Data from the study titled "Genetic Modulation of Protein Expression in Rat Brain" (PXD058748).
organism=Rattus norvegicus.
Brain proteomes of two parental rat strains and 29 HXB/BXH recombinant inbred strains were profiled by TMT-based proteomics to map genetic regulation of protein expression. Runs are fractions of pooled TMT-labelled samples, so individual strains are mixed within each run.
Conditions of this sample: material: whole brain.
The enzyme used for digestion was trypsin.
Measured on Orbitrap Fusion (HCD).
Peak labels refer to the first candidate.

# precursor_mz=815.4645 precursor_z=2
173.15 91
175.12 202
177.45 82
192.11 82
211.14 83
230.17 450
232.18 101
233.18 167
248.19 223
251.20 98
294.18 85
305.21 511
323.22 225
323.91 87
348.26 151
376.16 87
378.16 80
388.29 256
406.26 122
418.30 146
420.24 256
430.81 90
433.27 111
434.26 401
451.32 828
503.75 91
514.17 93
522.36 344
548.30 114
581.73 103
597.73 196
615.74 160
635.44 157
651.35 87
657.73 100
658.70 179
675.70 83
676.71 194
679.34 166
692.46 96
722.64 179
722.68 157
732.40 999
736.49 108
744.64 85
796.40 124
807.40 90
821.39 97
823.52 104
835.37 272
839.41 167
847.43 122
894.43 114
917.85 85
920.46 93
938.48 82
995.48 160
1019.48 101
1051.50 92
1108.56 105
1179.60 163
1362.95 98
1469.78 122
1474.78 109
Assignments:
ion	m/z
cleaved tag	305.21
a1+	406.26
b1+	434.26
y1+	451.32
y2+	522.36
y3+	635.44
a3+	651.35
b3+	679.34
y4+	736.49
b4+	807.40
y5+	823.52
b5+	894.43
b6+	995.48
b7+	1108.56
b8+	1179.60
Sequences that fit:
- (+304.21)-EMNQSTLAK(+304.21) (confidence 90%)
PTMs: a TMTpro tag on the N-terminus and a TMTpro tag on K9
Chemical formula: C57[13C]14H122N14[15N]4O22S
Precursor error: +5.6 ppm
Bond coverage: 7 of 8
Organism: Rattus norvegicus
Measured neutral mass: 1628.914 Da
Order taken from the database: M2-N3